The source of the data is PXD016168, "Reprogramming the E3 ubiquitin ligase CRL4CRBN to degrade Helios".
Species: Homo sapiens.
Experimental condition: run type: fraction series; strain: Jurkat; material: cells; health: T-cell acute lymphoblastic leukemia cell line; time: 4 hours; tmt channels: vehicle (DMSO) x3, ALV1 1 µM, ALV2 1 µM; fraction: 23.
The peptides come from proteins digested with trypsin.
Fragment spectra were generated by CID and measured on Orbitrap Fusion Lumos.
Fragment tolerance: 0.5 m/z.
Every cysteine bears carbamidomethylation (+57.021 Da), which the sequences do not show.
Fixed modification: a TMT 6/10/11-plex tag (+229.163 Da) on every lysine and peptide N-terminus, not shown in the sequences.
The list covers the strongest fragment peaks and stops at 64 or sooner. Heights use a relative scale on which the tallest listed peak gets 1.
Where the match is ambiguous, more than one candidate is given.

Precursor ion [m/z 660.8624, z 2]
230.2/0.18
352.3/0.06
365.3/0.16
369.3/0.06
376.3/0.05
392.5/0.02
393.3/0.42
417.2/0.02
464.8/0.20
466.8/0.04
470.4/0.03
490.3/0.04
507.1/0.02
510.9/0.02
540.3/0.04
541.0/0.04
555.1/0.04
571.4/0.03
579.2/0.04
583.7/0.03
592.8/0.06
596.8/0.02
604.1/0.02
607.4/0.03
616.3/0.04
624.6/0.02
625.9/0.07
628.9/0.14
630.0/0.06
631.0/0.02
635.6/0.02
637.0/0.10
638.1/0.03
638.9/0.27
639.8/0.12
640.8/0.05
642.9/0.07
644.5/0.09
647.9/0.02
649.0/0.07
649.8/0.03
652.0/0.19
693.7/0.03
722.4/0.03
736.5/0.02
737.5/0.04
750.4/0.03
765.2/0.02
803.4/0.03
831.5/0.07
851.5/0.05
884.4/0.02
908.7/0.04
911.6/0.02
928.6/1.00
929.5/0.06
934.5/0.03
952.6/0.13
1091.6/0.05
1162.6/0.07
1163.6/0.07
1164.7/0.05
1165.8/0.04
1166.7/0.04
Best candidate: YPPYTTPPR (secure, 98%)
Modifications: only the fixed ones; Calculated monoisotopic mass: 1319.7077 Da; Explained intensity: 51%; Source protein: Kinesin-like protein KIF1C (KIF1C, O43896); Location: 1078-1086; Protein's organism: Homo sapiens; Residues the ladder does not order: P3-Y4, P7-R9
Peak assignments: [(928.6, "y8"), (393.3, "b1"), (464.8, "y8^2+"), (652.0, "precursor-H2O^2+"), (365.3, "a1"), (952.6, "b6"), (831.5, "y7"), (369.3, "y3"), (929.5, "y8 13C"), (352.3, "y3-NH3"), (851.5, "b5"), (490.3, "b2"), (571.4, "y5"), (934.5, "b6-H2O"), (722.4, "a4"), (470.4, "y4"), (750.4, "b4")]